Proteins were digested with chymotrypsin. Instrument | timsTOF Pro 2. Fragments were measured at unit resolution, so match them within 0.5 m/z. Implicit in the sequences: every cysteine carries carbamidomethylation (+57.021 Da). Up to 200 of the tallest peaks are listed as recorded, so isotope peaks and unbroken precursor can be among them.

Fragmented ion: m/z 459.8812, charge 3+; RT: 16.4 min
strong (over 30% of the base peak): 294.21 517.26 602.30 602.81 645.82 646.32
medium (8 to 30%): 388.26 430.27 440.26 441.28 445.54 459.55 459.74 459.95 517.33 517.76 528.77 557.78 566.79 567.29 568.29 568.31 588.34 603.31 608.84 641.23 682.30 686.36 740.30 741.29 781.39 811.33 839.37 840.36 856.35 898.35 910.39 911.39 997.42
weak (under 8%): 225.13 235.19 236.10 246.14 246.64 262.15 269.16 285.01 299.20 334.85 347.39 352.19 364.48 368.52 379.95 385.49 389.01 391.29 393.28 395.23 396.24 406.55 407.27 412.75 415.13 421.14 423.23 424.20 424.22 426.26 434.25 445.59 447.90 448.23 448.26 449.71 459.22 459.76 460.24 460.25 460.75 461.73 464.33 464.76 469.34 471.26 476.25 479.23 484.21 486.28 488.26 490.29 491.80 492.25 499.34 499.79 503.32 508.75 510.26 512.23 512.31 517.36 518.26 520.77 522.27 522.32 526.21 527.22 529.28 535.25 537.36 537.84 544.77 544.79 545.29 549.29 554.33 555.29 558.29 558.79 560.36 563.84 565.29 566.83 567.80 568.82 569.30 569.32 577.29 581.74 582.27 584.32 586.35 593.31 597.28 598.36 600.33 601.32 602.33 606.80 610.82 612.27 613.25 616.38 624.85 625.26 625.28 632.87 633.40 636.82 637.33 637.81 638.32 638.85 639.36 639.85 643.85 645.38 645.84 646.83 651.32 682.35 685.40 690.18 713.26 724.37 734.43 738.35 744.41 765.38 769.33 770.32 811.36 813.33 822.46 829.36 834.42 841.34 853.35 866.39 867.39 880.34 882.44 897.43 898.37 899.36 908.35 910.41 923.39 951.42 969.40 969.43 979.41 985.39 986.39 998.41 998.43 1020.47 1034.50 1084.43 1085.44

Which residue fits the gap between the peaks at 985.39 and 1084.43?
The interval measures 99.04 and matches valine (V), residue mass 99.07.

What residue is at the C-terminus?
That is phenylalanine (F).

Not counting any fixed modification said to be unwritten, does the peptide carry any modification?
Modifications to report: none.

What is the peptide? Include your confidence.
SSAVDHGSDEVKF - 0.99

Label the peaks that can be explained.
246.14 b3, 294.21 y2, 393.28 y3, 517.26 y9++, 522.27 y4, 557.78 y10-H2O++, 566.79 y10++, 597.28 b6, 602.30 y11++, 645.82 y12++, 724.37 y6, 781.39 y7, 856.35 b9, 985.39 b10, 986.39 b10 M+1, 1084.43 b11

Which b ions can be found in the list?
b3, b6, b9, b10 and b11.

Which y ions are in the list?
y2, y3, y4, y6, y7, y9, y10, y11 and y12.

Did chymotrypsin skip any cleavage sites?
No site was missed.

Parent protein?
T-complex protein 1 subunit beta (CCT2, P78371), residues 143 to 155.